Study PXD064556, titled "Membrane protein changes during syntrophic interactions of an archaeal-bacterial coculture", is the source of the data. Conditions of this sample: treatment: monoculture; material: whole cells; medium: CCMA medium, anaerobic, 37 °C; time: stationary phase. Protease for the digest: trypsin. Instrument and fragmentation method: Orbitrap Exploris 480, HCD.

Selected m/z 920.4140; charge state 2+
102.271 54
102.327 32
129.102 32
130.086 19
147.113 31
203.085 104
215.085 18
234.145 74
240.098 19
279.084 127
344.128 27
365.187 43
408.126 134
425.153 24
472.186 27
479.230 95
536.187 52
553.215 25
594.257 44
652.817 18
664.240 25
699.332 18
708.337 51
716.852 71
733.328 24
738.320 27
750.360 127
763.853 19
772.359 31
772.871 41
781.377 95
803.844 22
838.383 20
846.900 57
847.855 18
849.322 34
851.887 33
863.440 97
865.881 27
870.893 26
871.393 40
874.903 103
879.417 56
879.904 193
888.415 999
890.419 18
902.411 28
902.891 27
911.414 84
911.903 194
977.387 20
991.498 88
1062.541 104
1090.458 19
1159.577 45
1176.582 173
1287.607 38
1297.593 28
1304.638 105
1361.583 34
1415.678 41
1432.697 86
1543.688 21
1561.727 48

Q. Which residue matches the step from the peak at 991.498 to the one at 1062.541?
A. Observed 71.043, residue mass 71.037, matched to alanine (A).

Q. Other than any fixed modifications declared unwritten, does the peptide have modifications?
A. Yes, report oxidation on M1.

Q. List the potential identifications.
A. M[+15.9949]MEQQNAQIRDNMSK, probability 90%; else MM[+15.9949]EQQNAQIRDNMSK, probability 10%
These differ only in where the modification sits.

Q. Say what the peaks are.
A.
888.415 precursor-CH4SO++
911.903 precursor-NH3++
1176.582 y10
408.126 b3
279.084 b2
750.360 y6
1304.638 y11
1062.541 y9
863.440 y7
781.377 y13++
479.230 y4
991.498 y8
1432.697 y12
911.414 precursor-H2O++
234.145 y2
716.852 y12++
846.900 y14++
536.187 b4
708.337 y12-NH3++
1561.727 y13
594.257 y5
365.187 y3
1415.678 y12-NH3
772.871 y13-NH3++
1287.607 y11-NH3
1361.583 b11
849.322 b7
129.102 y1-H2O
147.113 y1
772.359 y13-H2O++
1297.593 b11-CH4SO
738.320 b12++
472.186 b4-CH4SO
344.128 b3-CH4SO
664.240 b5
733.328 y6-NH3
803.844 b13++
838.383 y14-NH3++
977.387 b8
1090.458 b9
130.086 y1-NH3
652.817 y11++
215.085 b2-CH4SO

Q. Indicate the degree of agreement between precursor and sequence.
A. +3.3 ppm, based on a calculated m/z of 920.4109.